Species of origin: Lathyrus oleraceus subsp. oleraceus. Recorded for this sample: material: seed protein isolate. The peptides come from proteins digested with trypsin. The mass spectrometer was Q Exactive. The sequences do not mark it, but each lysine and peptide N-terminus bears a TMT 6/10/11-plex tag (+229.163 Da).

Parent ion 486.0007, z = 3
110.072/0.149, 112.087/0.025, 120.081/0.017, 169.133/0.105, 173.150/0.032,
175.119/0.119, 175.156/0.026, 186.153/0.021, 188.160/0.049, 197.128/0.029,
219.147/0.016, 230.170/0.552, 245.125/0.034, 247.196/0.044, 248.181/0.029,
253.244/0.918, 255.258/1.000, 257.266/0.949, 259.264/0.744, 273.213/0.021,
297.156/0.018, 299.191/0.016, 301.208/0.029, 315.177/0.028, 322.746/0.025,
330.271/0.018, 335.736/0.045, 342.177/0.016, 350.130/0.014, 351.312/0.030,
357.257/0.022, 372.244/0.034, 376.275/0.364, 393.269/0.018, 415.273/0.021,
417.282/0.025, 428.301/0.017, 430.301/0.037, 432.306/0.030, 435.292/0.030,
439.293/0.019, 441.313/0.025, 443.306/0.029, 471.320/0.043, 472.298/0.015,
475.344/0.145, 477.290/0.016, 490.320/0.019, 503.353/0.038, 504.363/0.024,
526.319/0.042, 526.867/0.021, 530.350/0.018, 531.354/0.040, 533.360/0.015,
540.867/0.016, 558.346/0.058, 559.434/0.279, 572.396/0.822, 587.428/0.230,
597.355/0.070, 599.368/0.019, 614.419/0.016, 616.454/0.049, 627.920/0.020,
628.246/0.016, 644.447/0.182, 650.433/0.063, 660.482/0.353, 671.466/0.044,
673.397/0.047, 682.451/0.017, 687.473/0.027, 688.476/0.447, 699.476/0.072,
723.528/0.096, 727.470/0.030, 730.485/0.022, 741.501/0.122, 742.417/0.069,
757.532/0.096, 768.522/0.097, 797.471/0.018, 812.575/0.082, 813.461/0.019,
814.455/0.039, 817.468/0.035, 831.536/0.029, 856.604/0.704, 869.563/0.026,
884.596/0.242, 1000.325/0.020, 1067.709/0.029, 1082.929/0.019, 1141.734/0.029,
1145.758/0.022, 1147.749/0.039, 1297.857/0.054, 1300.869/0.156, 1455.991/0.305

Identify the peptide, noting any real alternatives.
#1 KTPVPVK: 0.99

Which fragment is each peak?
572.396 y(3) | 856.604 a(4) | 230.170 cleaved tag | 688.476 b(2) | 376.275 y(1) | 660.482 a(2) | 1455.991 prec | 559.434 a(1) | 884.596 b(4) | 587.428 b(1) | 475.344 y(2) | 768.522 y(5) | 757.532 a(3) | 335.736 b(2)-H2O 2+ | 671.466 y(4) | 869.563 y(6) | 393.269 b(3) 2+ | 540.867 b(6) 2+

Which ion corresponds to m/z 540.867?
What appears at m/z 540.867 is b(6) 2+, namely the first 6 residues (KTPVPV), charge 2+.

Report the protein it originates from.
C2H2-type domain-containing protein (KIW84_031431, A0A9D4XVA7, Pisum sativum), residues 246 to 252.